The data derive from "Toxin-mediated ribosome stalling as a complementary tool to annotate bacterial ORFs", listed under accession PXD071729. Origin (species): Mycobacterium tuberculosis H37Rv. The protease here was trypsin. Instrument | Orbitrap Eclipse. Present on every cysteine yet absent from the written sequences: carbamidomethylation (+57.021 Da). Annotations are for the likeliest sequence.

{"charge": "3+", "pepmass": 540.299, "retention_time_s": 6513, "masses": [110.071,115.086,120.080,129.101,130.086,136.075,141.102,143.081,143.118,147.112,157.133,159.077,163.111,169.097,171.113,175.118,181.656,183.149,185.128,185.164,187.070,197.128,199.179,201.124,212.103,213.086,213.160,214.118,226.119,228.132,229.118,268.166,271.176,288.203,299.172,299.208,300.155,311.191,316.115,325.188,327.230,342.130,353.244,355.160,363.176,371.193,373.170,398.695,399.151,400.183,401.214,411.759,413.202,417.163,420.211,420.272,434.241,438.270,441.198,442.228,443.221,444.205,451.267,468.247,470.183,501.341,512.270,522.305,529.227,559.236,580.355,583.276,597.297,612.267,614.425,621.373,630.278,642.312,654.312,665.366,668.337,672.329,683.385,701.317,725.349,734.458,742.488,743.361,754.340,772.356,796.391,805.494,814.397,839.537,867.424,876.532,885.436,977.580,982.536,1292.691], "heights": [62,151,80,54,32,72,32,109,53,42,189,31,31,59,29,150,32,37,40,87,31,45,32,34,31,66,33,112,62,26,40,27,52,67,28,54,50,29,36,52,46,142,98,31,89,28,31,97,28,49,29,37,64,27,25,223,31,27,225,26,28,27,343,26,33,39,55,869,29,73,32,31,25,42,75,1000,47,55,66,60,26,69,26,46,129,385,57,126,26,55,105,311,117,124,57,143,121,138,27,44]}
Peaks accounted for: 175.118 y1; 288.203 y2; 451.267 y3; 522.305 y4; 621.373 y5; 311.191 y5++; 734.458 y6; 805.494 y7; 876.532 y8; 977.580 y9; 1292.691 y12; 143.081 b2; 214.118 b3; 442.228 b5; 642.312 b7; 743.361 b8; 814.397 b9; 885.436 b10; 271.176 y2-NH3; 434.241 y3-NH3; 725.349 b8-H2O; 796.391 b9-H2O; 867.424 b10-H2O; 115.086 a2; 143.118 int. VA-CO; 157.133 int. AI-CO; 159.077 int. DA-CO; 171.113 int. VA; 185.128 int. AI; 185.164 int. IV-CO; 187.070 int. DA; 201.124 int. ID-CO; 213.160 int. IV; 229.118 int. ID; 300.155 int. AID; 316.115 int. DAE; 371.193 int. AAID; 373.170 int. AETA; 417.163 int. DAET; 136.075 imm(Y)
Best hit: AAAIDAETAAIVAYLR
ID confidence: confident, 99%
Modifications: none | Protein match: Putative S-adenosyl-L-methionine-dependent methyltransferase Rv0146 (Rv0146, P9WFJ3) | Position in protein: 66-81 | Protein's organism: Mycobacterium tuberculosis | Neutral mass: 1617.875 Da
Another precursor seems to contribute: LPNISASVPQLVAAIK (3+, m/z 540.99): 147.112 y1; 325.188 b3; 438.270 b4; 501.341 y5; 614.425 y6; 742.488 y7; 839.537 y8